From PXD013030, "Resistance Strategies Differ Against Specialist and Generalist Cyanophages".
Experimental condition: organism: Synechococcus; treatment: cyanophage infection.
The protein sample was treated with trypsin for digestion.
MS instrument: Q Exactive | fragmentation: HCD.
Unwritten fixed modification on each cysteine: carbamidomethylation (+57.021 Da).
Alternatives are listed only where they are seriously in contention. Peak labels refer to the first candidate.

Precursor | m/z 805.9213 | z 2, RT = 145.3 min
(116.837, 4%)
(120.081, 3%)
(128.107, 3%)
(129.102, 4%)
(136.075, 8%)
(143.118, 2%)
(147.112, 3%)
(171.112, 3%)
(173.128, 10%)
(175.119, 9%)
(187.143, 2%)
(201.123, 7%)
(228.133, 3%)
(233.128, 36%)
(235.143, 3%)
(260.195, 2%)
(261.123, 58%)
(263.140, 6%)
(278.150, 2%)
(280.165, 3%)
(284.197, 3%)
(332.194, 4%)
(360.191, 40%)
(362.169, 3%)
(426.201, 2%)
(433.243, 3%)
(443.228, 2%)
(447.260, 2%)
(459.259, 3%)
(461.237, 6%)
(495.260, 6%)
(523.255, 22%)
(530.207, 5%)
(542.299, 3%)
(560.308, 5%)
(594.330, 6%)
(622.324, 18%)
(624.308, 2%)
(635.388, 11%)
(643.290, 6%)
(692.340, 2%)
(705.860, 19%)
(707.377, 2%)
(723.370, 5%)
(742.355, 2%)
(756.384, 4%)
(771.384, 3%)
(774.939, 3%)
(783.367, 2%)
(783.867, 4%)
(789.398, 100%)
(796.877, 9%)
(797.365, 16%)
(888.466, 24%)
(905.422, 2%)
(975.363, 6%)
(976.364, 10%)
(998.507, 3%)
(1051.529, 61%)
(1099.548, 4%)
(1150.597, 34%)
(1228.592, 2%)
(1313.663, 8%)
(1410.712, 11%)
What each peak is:
147.112  y1 +K
260.195  y2 +L
692.340  y6
789.398  y7 +P
888.466  y8 +V
1051.529  y9 +Y
1150.597  y10 +V
1313.663  y11 +Y
1410.712  y12 +P
705.860  y12^2
756.384  y13^2 +T
201.123  b2 +VT
461.237  b4 +PY
560.308  b5 +V
723.370  b6 +Y
129.102  y1-H2O
771.384  y7-H2O
280.165  b3-H2O
443.228  b4-H2O
542.299  b5-H2O
173.128  a2
433.243  a4
233.128  internal-PY-CO
235.143  internal-YV-CO
261.123  internal-PY
263.140  internal-YV
360.191  internal-PYV
362.169  internal-TPY
426.201  internal-YVY
459.259  internal-VYVP
523.255  internal-PYVY
530.207  internal-PSSEE
622.324  internal-PYVYV
643.290  internal-PSSEEL
136.075  immonium Y
Potential peptides:
* VTPYVYVPSSEELK (secure)
Modifications: none
Molecular formula: C75H115N15O24
Monoisotopic mass: 1609.8239 Da
Share of listed intensity explained: 80%
Bond coverage: 10 of 13
Precursor neutral mass: 1609.828 Da
Termini: one end was not made by the enzyme
Order not fixed by the main ion series: S9-E12